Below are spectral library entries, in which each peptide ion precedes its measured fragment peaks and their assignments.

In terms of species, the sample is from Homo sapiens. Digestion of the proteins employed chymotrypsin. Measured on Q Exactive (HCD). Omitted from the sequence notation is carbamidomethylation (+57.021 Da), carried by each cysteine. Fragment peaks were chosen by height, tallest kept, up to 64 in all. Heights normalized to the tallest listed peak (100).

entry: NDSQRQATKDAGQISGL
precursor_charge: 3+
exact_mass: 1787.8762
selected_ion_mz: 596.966
mz_values: [120.081, 129.066, 129.102, 131.082, 132.102, 136.076, 143.118, 145.061, 159.076, 159.112, 165.055, 171.112, 173.129, 182.081, 186.087, 189.123, 201.123, 202.082, 230.078, 230.113, 257.124, 276.156, 372.152, 483.218, 492.257, 500.247, 534.260, 601.271, 608.288, 614.328, 622.842, 636.799, 645.312, 658.362, 683.314, 691.826, 692.318, 698.379, 700.828, 701.844, 706.887, 718.419, 720.362, 729.327, 734.861, 735.353, 743.373, 744.353, 748.861, 757.371, 772.375, 780.419, 783.354, 800.362, 801.376, 820.882, 829.396, 829.900, 883.397, 901.413, 918.439, 1007.480, 1029.512, 1144.524]
intensity_values: [17.9, 7.8, 30.9, 14.6, 88.3, 12.5, 41.8, 25.2, 29.6, 9.2, 8.4, 8.0, 8.7, 13.5, 7.9, 100.0, 14.1, 8.5, 21.2, 57.5, 10.2, 43.2, 10.3, 8.7, 7.3, 8.7, 7.1, 15.2, 7.2, 13.6, 37.6, 9.6, 26.8, 11.6, 11.5, 14.7, 28.3, 10.9, 62.6, 9.1, 59.8, 16.4, 8.1, 15.1, 15.1, 14.1, 30.1, 8.2, 8.1, 17.6, 10.3, 14.0, 8.3, 35.5, 17.3, 8.1, 9.5, 11.7, 7.7, 37.5, 8.4, 11.0, 8.5, 9.1]
assignment: [null, "internal AG", null, null, "y1", null, null, "internal SG", null, null, null, "y2-H2O", "internal IS-CO", null, "internal GQ", "y2", "internal IS", "a2", "b2", null, "internal AGQ", "y3", "internal DAGQ", null, null, null, null, "b5", "b11^2+", null, null, "b12^2+", null, null, null, "b13-H2O^2+", "b13-NH3^2+", null, "b13^2+", null, null, null, null, "b6", null, null, null, null, "b14-NH3^2+", "b14^2+", "a7", "y15^2+", null, "b7", null, "b16-NH3^2+", "b16^2+", "b16^2+ iso1", "b8-H2O", "b8", null, null, "b9", "b10"]
Probability: 99%

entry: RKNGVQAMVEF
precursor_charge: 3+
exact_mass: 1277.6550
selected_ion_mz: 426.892
mz_values: [120.081, 127.086, 129.102, 130.065, 132.102, 136.076, 147.113, 159.092, 165.054, 166.086, 171.149, 175.089, 182.081, 188.070, 197.128, 200.103, 200.140, 201.123, 203.084, 203.121, 215.139, 223.108, 229.119, 231.113, 243.134, 263.139, 267.116, 277.118, 322.204, 355.209, 361.207, 363.722, 368.714, 369.209, 369.722, 374.240, 377.719, 391.735, 396.727, 398.288, 404.742, 405.241, 407.720, 412.267, 419.242, 420.730, 429.239, 434.236, 434.729, 442.242, 443.240, 478.778, 492.290, 539.323, 555.339, 560.320, 621.382, 638.338, 683.395, 754.432, 757.418, 853.502, 857.475, 885.475]
intensity_values: [100.0, 2.9, 32.0, 3.2, 10.2, 18.6, 3.2, 7.0, 9.5, 86.7, 6.1, 4.7, 12.9, 4.5, 2.8, 5.7, 3.7, 5.1, 3.6, 3.4, 3.1, 4.4, 4.6, 11.7, 2.8, 2.8, 4.9, 16.6, 3.3, 3.2, 4.6, 3.6, 4.1, 6.4, 6.9, 3.0, 10.9, 4.1, 7.2, 4.6, 5.6, 24.5, 5.6, 12.8, 3.4, 3.3, 4.5, 7.7, 6.6, 3.5, 12.9, 7.1, 2.9, 2.8, 3.1, 3.9, 5.0, 3.3, 4.8, 7.9, 3.5, 4.0, 5.1, 9.2]
assignment: ["F immonium", null, null, null, null, null, null, null, null, "y1", null, "internal AM-CO", null, null, null, "internal QA", null, "internal VE-CO", "internal AM", null, null, null, "internal VE", null, null, null, null, "y2-H2O", null, null, null, null, "b7-H2O^2+", "b7-NH3^2+", null, null, "b7^2+", null, null, null, null, null, null, null, null, null, null, "b8-H2O^2+", "b8-NH3^2+", null, "b8^2+", null, null, null, "b5", null, null, null, "b6", "b7", null, null, "a8", "b8"]
Probability: 99%